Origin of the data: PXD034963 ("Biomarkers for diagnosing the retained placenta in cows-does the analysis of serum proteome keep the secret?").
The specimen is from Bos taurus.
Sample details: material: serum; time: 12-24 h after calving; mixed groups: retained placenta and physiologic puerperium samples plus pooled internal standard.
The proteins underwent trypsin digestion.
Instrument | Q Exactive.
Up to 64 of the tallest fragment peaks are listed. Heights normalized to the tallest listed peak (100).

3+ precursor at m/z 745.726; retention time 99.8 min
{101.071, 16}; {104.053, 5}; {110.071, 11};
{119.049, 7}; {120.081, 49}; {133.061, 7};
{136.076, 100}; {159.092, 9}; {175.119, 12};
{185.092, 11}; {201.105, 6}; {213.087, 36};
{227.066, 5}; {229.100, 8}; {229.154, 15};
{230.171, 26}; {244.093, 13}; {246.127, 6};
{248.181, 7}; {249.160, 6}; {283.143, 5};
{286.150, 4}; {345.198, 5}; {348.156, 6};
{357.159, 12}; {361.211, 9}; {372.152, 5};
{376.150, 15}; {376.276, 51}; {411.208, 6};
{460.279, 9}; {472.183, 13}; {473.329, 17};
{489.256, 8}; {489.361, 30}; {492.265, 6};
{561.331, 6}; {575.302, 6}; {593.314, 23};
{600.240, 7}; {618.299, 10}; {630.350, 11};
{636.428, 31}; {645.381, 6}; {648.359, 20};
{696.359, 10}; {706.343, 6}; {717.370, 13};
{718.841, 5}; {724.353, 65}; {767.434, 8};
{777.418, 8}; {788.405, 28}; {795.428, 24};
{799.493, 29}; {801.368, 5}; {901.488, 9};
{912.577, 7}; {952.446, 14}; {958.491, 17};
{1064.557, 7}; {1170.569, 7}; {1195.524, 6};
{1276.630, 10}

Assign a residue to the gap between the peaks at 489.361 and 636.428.
The spacing of 147.067 matches phenylalanine (F), whose residue mass is 147.068.

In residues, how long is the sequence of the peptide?
It contains 14 residues.

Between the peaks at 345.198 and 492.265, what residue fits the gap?
The separation is 147.067, consistent with phenylalanine (F) at residue mass 147.068.

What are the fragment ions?
376.28 = y1 +K(tmt), 489.36 = y2 +I, 636.43 = y3 +F, 799.49 = y4 +Y, 912.58 = y5 +L, 345.20 = b1 +(tmt)-D, 492.27 = b2 +F, 593.31 = b3 +T, 724.35 = b4 +M, 952.45 = b6 +PM, 1195.52 = b8 +QD, 575.30 = b3-H2O, 706.34 = b4-H2O, 696.36 = a4, 201.11 = internal-MP-CO, 229.10 = internal-MP, 244.09 = internal-QD, 357.16 = internal-PMQ, 372.15 = internal-QDQ, 472.18 = internal-PMQD, 101.07 = imm. Q, 104.05 = imm. M, 120.08 = imm. F, 136.08 = imm. Y, 230.17 = intact tag

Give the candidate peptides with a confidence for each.
(tmt)-DFTMPMQDQLYFIK(tmt) (prob. 99%)

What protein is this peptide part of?
Ovarian and testicular apolipoprotein N (ApoN, Q68RU0), residues 223 to 236.

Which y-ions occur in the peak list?
y1, y2, y3, y4 and y5.